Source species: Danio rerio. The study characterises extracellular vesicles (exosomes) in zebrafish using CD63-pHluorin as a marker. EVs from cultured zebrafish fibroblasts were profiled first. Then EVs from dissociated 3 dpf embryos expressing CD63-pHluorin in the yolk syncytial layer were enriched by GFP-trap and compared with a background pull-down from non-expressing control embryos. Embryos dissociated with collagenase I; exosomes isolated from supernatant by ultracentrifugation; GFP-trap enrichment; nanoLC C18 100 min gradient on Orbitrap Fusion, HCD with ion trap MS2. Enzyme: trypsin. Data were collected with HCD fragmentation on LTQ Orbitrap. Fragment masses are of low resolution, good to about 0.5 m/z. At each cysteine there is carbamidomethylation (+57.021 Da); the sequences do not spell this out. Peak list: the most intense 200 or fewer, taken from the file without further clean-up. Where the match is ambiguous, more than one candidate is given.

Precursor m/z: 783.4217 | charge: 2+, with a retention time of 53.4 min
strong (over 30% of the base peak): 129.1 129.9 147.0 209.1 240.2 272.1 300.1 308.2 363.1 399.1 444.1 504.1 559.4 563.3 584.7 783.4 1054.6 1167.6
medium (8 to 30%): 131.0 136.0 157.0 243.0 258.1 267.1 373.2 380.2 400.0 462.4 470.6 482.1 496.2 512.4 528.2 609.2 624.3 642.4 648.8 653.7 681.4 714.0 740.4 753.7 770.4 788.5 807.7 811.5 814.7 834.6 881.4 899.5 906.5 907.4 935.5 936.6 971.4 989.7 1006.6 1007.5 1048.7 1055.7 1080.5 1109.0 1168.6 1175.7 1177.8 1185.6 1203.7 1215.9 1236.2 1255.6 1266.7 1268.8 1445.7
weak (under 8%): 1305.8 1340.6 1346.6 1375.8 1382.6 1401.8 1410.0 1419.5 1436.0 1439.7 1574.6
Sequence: (+26)-LCVLHEKTPVSEK - good, 90%
Modifications: an acetaldehyde adduct on the N-terminus
Precursor mass error: +0.3 ppm
Share of listed intensity explained: 46%
Bond coverage: 10 of 12
Precursor neutral mass: 1564.829 Da
Explained peaks: 147.0 [y1] | 363.1 [y3] | 462.4 [y4] | 559.4 [y5] | 788.5 [y7] | 1054.6 [y9] | 1167.6 [y10] | 584.7 [y10^2] | 1266.7 [y11] | 714.0 [y12^2] | 300.1 [b2] | 399.1 [b3] | 512.4 [b4] | 906.5 [b7] | 1007.5 [b8] | 1203.7 [b10] | 1419.5 [b12] | 129.1 [y1-H2O] | 258.1 [y2-H2O] | 642.4 [y6-H2O] | 770.4 [y7-H2O] | 899.5 [y8-H2O] | 1410.0 [y12-NH3] | 1185.6 [b10-H2O] | 1401.8 [b12-H2O] | 272.1 [a2] | 400.0 [b3+i] | 907.4 [b7+i] | 1168.6 [y10+i]